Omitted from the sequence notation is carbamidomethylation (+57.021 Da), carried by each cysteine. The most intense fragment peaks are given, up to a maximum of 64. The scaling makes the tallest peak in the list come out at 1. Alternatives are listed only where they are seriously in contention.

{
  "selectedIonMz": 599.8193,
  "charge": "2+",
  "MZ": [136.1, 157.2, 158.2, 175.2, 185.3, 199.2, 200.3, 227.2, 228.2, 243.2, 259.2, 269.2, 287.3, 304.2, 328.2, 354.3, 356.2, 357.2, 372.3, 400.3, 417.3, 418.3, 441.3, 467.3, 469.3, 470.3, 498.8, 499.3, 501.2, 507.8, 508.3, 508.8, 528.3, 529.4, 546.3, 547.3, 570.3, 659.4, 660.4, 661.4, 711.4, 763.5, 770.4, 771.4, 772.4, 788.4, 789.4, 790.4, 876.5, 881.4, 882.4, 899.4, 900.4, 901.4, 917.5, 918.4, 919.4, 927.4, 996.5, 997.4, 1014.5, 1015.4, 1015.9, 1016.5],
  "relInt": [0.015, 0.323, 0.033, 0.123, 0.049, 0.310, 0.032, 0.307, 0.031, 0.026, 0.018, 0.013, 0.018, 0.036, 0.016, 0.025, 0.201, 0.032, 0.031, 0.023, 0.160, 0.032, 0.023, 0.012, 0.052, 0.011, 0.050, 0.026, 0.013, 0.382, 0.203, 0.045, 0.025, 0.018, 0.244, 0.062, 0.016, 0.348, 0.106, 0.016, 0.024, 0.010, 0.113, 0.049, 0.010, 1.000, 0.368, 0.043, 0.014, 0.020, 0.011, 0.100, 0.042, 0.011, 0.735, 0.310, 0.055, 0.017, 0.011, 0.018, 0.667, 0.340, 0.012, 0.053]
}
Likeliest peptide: AIPEELEIER (confidence 0.99)
Modified residues: none
Formula: C52H87N13O19
Calculated mass: 1197.6241 Da
Protein's organism: Trichodesmium erythraeum
Precursor neutral mass: 1197.624 Da
Stretches of unproven order: A1-I2
Fragment ions:
  175.2 y_1
  304.2 y_2
  417.3 y_3
  546.3 y_4
  659.4 y_5
  788.4 y_6
  917.5 y_7
  1014.5 y_8
  507.8 y_8^2
  185.3 b_2
  400.3 y_3-17
  528.3 y_4-18
  770.4 y_6-18
  899.4 y_7-18
  498.8 y_8-18^2
  157.2 a_2
  418.3 y_3+i
  547.3 y_4+i
  660.4 y_5+i
  789.4 y_6+i
  918.4 y_7+i
  1015.4 y_8+i

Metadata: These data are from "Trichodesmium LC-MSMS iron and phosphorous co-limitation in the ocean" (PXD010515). The sample material stems from Trichodesmium erythraeum IMS101. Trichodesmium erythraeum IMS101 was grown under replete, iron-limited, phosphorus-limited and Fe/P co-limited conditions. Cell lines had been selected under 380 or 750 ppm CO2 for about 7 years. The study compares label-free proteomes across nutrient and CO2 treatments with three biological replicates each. Sample conditions: strain: IMS101. The sample was digested using trypsin. Instrument = Orbitrap Fusion. Fragment tolerance: 0.5 m/z.